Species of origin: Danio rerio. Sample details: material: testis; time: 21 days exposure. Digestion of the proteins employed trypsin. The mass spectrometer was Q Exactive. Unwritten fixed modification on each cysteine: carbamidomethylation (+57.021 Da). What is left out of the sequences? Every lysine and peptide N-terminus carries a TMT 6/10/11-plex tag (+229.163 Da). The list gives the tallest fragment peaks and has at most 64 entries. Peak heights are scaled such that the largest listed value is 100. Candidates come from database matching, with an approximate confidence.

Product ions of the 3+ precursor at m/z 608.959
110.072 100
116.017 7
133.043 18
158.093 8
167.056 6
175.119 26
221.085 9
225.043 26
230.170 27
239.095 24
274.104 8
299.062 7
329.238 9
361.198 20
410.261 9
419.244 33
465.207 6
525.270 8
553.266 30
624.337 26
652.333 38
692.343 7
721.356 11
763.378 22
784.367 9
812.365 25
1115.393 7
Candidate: YCVCHLATGDMLR
Match confidence: 0.99
PTMs: only the fixed ones; Formula: C74[13C]4H126N21[15N]O22S3; Species: Danio rerio; Neutral mass: 1823.855 Da; Order not fixed by the main ion series: Y1-C2, H5-L6, T8-D10, M11-L12
Annotation:
175.119	y1
419.244	y3
692.343	y6
763.378	y7
553.266	b2
652.333	b3
812.365	b4
158.093	y1-NH3
525.270	a2
624.337	a3
784.367	a4
274.104	int TGD
110.072	immonium H
133.043	immonium C(cam)
230.170	tag ion